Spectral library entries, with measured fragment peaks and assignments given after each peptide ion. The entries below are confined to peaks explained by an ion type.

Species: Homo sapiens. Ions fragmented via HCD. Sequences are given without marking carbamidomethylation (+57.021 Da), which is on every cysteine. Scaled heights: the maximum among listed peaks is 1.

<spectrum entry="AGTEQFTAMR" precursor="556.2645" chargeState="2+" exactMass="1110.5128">
<mz_values>753.3701 625.3116 478.2433 882.4119 736.3434 377.1962 175.1187 212.1026 230.1131 341.1450 213.0867 306.1591 864.4073 511.7389 735.3603 368.1821 231.0974 129.0645 203.1025 240.0973 983.4630 289.1324 1040.4840 120.0794 607.3000 359.1559 141.0645 258.1071 608.2848 159.0750 158.0912 865.3851 360.1692 433.1962 483.2291</mz_values>
<intensity_values>1.000 0.961 0.540 0.457 0.283 0.274 0.238 0.236 0.188 0.186 0.140 0.138 0.114 0.106 0.099 0.092 0.091 0.091 0.088 0.083 0.077 0.072 0.069 0.069 0.058 0.055 0.051 0.046 0.044 0.044 0.044 0.043 0.043 0.038 0.036</intensity_values>
<assignment>"y6" "y5" "y4" "y7" "y6-NH3" "y3" "y1" "b3-H2O" "b3" "b4-H2O" "int(TE-H2O)" "y2" "y7-H2O" "y9-H2O^2+" "y6-H2O" "y6-H2O^2+" "int(TE)" "b2" "int(TE-CO)" "int(EQ-H2O)" "y8" "y2-NH3" "y9" "imm(F)" "y5-H2O" "b4" "int(GT-H2O)" "int(EQ)" "y5-NH3" "int(GT)" "y1-NH3" "y7-NH3" "y3-NH3" "y7-NH3^2+" "y8-H2O^2+"</assignment>
</spectrum>
Match confidence: near certain, 99%

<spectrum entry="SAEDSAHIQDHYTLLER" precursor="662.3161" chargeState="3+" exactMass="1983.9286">
<mz_values>131.0813 159.0763 1174.5830 631.3766 175.1187 794.4386 1287.6665 712.8665 110.0709 931.4974 644.3371 791.9010 1046.5247 913.9352 849.4159 411.1624 530.3298 136.0756 251.1500 223.1551 417.2446 1054.4423 904.9303 748.8877 840.9075 748.3850 296.1355 1157.5607 209.1034 466.2510</mz_values>
<intensity_values>1.000 0.612 0.548 0.468 0.426 0.356 0.324 0.317 0.317 0.232 0.214 0.198 0.198 0.187 0.165 0.142 0.138 0.134 0.129 0.124 0.122 0.107 0.107 0.103 0.103 0.101 0.096 0.087 0.081 0.073</intensity_values>
<assignment>"a2" "b2" "y9" "y5" "y1" "y6" "y10" "y11^2+" "imm(H)" "y7" "y10^2+" "y13^2+" "y8" "y15^2+" "y14^2+" "int(DSAH)" "y4" "imm(Y)" "int(HI)" "int(HI-CO)" "y3" "b10" "y15-H2O^2+" "y12^2+ isotope" "y14-NH3^2+" "y12^2+" "int(SAH)" "y9-NH3" "int(AH)" "y7^2+"</assignment>
</spectrum>
Match confidence: near certain, 99%

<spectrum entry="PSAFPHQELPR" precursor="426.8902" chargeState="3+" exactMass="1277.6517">
<mz_values>438.7367 876.4662 642.3546 390.2108 120.0806 591.3051 514.2969 235.1183 110.0713 779.4128 272.1709 157.0966 175.1184 512.2697 385.2545 430.2243 625.3292 500.2471 255.1449 207.1235 185.0915 159.0756 403.1958 472.2565 582.7921 312.6747 624.3428 547.7878 383.1855 1023.5330 256.1271 375.2009 605.3015 363.1767 238.1171 319.1553 859.4413 167.0807 306.1420 131.0810</mz_values>
<intensity_values>1.000 0.842 0.807 0.556 0.547 0.380 0.314 0.295 0.282 0.255 0.204 0.186 0.184 0.164 0.163 0.149 0.140 0.131 0.103 0.102 0.093 0.089 0.076 0.075 0.074 0.067 0.066 0.063 0.061 0.053 0.050 0.050 0.050 0.046 0.045 0.045 0.045 0.044 0.044 0.044</intensity_values>
<assignment>"y7^2+" "y7" "y5" "y6^2+" "imm(F)" "y10^2+" "y4" "int(PH)" "imm(H)" "y6" "y2" "a2" "y1" "y8^2+" "y3" "y7-NH3^2+" "y5-NH3" "b5" "y2-NH3" "int(PH-CO)" "b2" "int(SA)" "b4" "a5" "y10-NH3^2+" "y5-H2O^2+" "y5-H2O" "y9^2+" "b7^2+" "y8" "b3" "a4" "int(PHQEL)" "int(PHQ)" "b3-H2O" "b6^2+" "y7-NH3" "b2-H2O" "int(SAF)" "int(SA-CO)"</assignment>
</spectrum>
Match confidence: near certain, 99%